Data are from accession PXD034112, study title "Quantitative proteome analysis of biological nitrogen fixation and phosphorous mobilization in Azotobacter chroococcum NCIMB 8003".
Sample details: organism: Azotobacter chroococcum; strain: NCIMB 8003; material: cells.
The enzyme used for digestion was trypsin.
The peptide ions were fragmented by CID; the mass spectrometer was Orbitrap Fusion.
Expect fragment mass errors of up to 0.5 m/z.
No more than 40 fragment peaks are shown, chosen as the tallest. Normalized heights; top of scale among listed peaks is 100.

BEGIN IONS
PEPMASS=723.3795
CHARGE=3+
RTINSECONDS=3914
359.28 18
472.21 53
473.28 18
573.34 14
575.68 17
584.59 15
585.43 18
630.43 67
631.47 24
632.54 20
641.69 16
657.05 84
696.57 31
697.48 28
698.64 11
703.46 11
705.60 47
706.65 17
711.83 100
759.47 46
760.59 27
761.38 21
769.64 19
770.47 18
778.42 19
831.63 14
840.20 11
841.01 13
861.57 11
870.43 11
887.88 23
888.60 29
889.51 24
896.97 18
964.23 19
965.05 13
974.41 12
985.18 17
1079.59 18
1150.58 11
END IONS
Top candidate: QLSLLHADEC[Carbamidomethyl]LEEGTLIAR (confident, 99%)
PTMs: carbamidomethylation on C10 | Molecular formula: C92H154N26O32S | Calculated monoisotopic mass: 2167.0943 Da | Mass error: +10.3 ppm | Bond coverage: 9 of 18 | Residues whose order the peaks leave open: Q1-L2, S3-A7, D8-C10, I17-R19
Peaks accounted for: y(3) 359.28, y(4) 472.21, y(4) M+1 473.28, y(5) 573.34, b(10)²⁺ 584.59, y(6) 630.43, y(6) M+1 631.47, b(12)-H2O²⁺ 696.57, y(12)²⁺ 703.46, b(12)²⁺ 705.60, y(7) 759.47, y(7) M+1 760.59, b(8)-NH3 861.57, y(8) 888.60, y(17)²⁺ 964.23, b(10)-NH3 1150.58